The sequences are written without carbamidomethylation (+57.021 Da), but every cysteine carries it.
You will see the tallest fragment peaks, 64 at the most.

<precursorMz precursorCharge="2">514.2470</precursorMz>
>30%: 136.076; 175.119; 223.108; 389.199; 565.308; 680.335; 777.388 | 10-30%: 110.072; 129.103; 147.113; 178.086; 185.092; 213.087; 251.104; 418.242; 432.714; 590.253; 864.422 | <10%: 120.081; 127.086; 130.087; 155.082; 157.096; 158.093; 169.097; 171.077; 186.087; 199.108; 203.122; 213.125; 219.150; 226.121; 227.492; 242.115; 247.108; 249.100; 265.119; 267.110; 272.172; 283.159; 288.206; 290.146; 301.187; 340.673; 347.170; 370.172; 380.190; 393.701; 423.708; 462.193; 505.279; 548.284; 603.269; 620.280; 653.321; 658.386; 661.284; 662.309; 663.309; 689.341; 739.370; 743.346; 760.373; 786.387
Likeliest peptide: YSPDFKDR 0.99
Molecular formula: C46H66N12O15
Monoisotopic mass: 1026.4771 Da
Precursor error: +2.3 ppm
Explained intensity: 70%
Cleavages seen: 7 of 7
Observed mass: 1026.479 Da
Assigned peaks:
m/z 175.12: y1
m/z 290.15: y2
m/z 418.24: y3
m/z 565.31: y4
m/z 283.16: y4^2
m/z 680.34: y5
m/z 340.67: y5^2
m/z 777.39: y6
m/z 389.20: y6^2
m/z 864.42: y7
m/z 432.71: y7^2
m/z 251.10: b2
m/z 158.09: y1-NH3
m/z 548.28: y4-NH3
m/z 663.31: y5-NH3
m/z 380.19: y6-H2O^2
m/z 423.71: y7-H2O^2
m/z 223.11: a2
m/z 157.10: internal-SP-CO
m/z 185.09: internal-SP
m/z 213.09: internal-PD
m/z 120.08: F immonium
m/z 136.08: Y immonium

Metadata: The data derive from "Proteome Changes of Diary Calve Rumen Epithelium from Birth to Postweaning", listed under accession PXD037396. The biological source of the sample is Bos taurus. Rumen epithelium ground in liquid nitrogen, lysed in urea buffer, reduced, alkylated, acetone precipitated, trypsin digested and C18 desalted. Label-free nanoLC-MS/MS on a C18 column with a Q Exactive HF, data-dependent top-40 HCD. Sample details: strain: Holstein; material: rumen epithelium. Digestion of the proteins employed trypsin. Note that the data were acquired on Q Exactive HF with HCD fragmentation.